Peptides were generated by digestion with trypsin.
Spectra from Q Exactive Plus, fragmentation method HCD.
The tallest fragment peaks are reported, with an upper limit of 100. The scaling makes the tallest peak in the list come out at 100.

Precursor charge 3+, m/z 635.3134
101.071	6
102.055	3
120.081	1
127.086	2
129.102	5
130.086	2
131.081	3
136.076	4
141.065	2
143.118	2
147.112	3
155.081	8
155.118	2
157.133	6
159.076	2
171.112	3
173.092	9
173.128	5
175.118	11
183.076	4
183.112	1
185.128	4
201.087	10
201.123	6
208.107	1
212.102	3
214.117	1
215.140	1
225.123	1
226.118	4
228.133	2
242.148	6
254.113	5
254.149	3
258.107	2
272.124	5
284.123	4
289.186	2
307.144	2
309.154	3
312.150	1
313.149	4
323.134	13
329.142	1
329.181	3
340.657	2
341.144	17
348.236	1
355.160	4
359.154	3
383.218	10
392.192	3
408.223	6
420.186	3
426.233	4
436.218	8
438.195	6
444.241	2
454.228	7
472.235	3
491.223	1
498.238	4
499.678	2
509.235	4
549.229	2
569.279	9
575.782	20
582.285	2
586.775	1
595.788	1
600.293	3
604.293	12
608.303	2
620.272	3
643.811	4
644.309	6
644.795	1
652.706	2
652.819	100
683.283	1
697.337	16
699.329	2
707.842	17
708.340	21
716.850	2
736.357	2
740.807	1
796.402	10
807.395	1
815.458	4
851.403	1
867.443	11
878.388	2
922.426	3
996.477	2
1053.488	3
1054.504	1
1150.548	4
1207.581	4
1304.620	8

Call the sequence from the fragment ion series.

The precursor is at m/z 635.3134, its charge is 3+, and its neutral mass is 1902.918 Da.

Here is the y series, read from the C-terminus and starting from water plus a proton (19.018):
y1 175.118: +156.100 = R
y3 383.218: +208.100 = possibly A + H (order not shown)
y4 498.238: +115.020 = D
y5 569.279: +71.041 = A
y6 697.337: +128.058 = Q
y7 796.402: +99.065 = V
y8 867.443: +71.041 = A
y9 996.477: +129.034 = E
y10 1053.488: +57.011 = G
y11 1150.548: +97.060 = P
y13 1304.620: +154.072 = possibly G + P (order not shown)
The gap from the last y ion to the whole peptide (MH+) is 599.31, which corresponds to a gap (residues unknown)

b series | from N-terminus | start H+ (1.007):
b2 201.087: +200.080 = possibly A + E (order not shown)
b3 272.124: +71.037 = A
b4 359.154: +87.030 = S
b5 472.235: +113.081 = L/I
b6 600.293: +128.058 = Q
b 1207.581: +607.288 = a gap (residues unknown)

Combined: (200.080 Da)ASLQ(154.072 Da)PGEAVQAD(208.100 Da)R. These steps give only the mass of each gap. Each L may be isoleucine.

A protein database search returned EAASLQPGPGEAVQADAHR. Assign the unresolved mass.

EA accounts for the 200.080 gap (calc. 200.080).
PG accounts for the 154.072 gap (calc. 154.074).
AH accounts for the 208.100 gap (calc. 208.096).
The peptide's calculated mass is 1902.918 Da.

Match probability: 99%
Identified fragments: Q immonium = 101.07 | a1 = 102.06 | int. PG-CO = 127.09 | int. AS-CO = 131.08 | int. AS-H2O = 141.07 | int. AV-CO = 143.12 | int. PG = 155.08 | int. AS = 159.08 | int. AV = 171.11 | a2 = 173.09 | int. SL-CO = 173.13 | y1 = 175.12 | b2-H2O = 183.08 | int. SL-H2O = 183.11 | b2 = 201.09 | int. SL = 201.12 | int. GPG = 212.10 | int. QP = 226.12 | int. VQ = 228.13 | int. LQ = 242.15 | b3-H2O = 254.11 | int. GEA = 258.11 | b3 = 272.12 | int. PGE = 284.12 | int. PGPG = 309.15 | int. SLQ = 329.18 | y6-NH3++ = 340.66 | b4-H2O = 341.14 | int. PGEA = 355.16 | b4 = 359.15 | y3 = 383.22 | int. SLQP = 426.23 | int. PGPGE = 438.20 | a5 = 444.24 | b5-H2O = 454.23 | b5 = 472.24 | y4 = 498.24 | int. PGPGEA = 509.24 | y5 = 569.28 | y11++ = 575.78 | b6-H2O = 582.29 | y12-NH3++ = 595.79 | b6 = 600.29 | y12++ = 604.29 | y13-H2O++ = 643.81 | y13-NH3++ = 644.31 | y13++ = 652.82 | y6 = 697.34 | y14-H2O++ = 707.84 | y14-NH3++ = 708.34 | y14++ = 716.85 | b8-H2O = 736.36 | y7 = 796.40 | y8 = 867.44 | y9 = 996.48 | y10 = 1053.49 | y11 = 1150.55 | b13 = 1207.58 | y13 = 1304.62